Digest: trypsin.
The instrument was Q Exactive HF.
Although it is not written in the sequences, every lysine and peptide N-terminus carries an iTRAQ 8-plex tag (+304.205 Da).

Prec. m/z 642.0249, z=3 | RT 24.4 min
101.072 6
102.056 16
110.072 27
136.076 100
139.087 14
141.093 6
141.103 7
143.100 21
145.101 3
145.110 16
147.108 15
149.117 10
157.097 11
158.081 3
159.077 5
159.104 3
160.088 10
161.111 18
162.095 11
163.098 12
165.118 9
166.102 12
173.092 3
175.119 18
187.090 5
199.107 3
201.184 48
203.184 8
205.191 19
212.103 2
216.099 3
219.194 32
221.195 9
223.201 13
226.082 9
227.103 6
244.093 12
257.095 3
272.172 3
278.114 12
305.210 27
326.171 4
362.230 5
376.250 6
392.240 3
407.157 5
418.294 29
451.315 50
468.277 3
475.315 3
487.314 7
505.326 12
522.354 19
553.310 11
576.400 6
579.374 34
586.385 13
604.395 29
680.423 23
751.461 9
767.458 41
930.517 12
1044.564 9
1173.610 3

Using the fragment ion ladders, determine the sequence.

For precursor m/z 642.0249 and charge 3+: neutral mass 1923.053 Da.

y ladder as read from the C-terminus, with water plus a proton (19.018) as the base:
y1 451.315: +432.297 = K(+304.21)
y2 522.354: +71.039 = A
y3 579.374: +57.020 = G
y4 680.423: +101.049 = T
y5 751.461: +71.038 = A
The whole peptide (MH+) lies 1172.60 above the last y ion, matching residues not identified by this step

From a start of one proton (1.007), the b ions read from the N-terminal end:
b1 418.294: +417.287 = L/I with the terminal +304.21
b2 505.326: +87.032 = S
b3 604.395: +99.069 = V
b4 767.458: +163.063 = Y
b5 930.517: +163.059 = Y
b6 1044.564: +114.047 = N
b7 1173.610: +129.046 = E

The spectrum matches ISVYYNEATGAK, whose calculated mass is 1923.056 Da. The steps do not tell L from I, so the letters chosen there are not shown by the ladders.

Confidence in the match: very high
Ions assigned:
* 102.056 = imm E
* 136.076 = imm Y
* 159.077 = internal TG
* 173.092 = internal AT
* 216.099 = internal NE-CO
* 226.082 = internal NE-H2O
* 244.093 = internal NE
* 278.114 = internal YN
* 305.210 = intact tag
* 407.157 = internal YNE
* 418.294 = b1
* 451.315 = y1
* 487.314 = b2-H2O
* 505.326 = b2
* 522.354 = y2
* 576.400 = a3
* 579.374 = y3
* 586.385 = b3-H2O
* 604.395 = b3
* 680.423 = y4
* 751.461 = y5
* 767.458 = b4
* 930.517 = b5
* 1044.564 = b6
* 1173.610 = b7